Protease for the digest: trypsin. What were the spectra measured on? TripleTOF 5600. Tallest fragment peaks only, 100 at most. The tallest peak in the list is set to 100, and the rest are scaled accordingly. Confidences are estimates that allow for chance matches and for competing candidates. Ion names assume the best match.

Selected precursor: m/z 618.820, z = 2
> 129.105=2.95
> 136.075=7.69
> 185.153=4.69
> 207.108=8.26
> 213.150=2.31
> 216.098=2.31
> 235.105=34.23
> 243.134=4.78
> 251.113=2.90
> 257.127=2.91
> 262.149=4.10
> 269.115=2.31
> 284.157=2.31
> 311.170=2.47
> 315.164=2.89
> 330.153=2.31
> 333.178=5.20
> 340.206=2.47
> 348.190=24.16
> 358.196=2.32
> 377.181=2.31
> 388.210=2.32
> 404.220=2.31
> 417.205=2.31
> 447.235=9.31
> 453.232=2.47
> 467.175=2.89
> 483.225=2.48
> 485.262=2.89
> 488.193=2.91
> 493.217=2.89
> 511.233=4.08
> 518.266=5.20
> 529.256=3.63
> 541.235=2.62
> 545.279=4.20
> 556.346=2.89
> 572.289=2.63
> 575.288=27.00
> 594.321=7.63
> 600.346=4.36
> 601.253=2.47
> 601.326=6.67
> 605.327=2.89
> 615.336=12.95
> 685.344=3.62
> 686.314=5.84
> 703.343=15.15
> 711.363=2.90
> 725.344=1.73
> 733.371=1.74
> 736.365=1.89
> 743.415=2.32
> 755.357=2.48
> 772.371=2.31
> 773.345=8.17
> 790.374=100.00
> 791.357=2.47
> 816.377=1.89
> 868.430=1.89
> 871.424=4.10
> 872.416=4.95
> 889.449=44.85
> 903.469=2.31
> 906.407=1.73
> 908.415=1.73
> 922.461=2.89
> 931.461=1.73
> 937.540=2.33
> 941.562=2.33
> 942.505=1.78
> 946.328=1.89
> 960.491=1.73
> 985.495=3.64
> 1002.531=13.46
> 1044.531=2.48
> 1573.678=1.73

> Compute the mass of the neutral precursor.
Result 1235.625 Da; calc: (m/z − 1.00728) × 2.

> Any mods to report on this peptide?
No.

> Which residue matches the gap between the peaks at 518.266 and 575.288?
The distance between the peaks is 57.022, which fits the residue mass of glycine (G), 57.021.

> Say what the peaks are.
| m/z | ion |
|---|---|
| 136.075 | immonium Y |
| 216.098 | int SQ |
| 235.105 | b2 |
| 262.149 | y2 |
| 315.164 | int VSQ |
| 348.190 | b3 |
| 447.235 | y4 |
| 518.266 | y5 |
| 575.288 | y6 |
| 685.344 | y7-H2O |
| 686.314 | y7-NH3 |
| 703.343 | y7 |
| 772.371 | y8-H2O |
| 773.345 | y8-NH3 |
| 790.374 | y8 |
| 871.424 | y9-H2O |
| 872.416 | y9-NH3 |
| 889.449 | y9 |
| 985.495 | y10-NH3 |
| 1002.531 | y10 |

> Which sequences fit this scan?
AYLVSQGANASR, probability 99%

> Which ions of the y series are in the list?
y2, y4, y5, y6, y7, y8, y9 and y10.

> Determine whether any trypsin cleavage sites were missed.
None were missed.

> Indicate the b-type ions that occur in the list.
b2 and b3.

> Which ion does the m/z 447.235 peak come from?
m/z 447.235 is y4: the last 4 residues (NASR), charge 1+.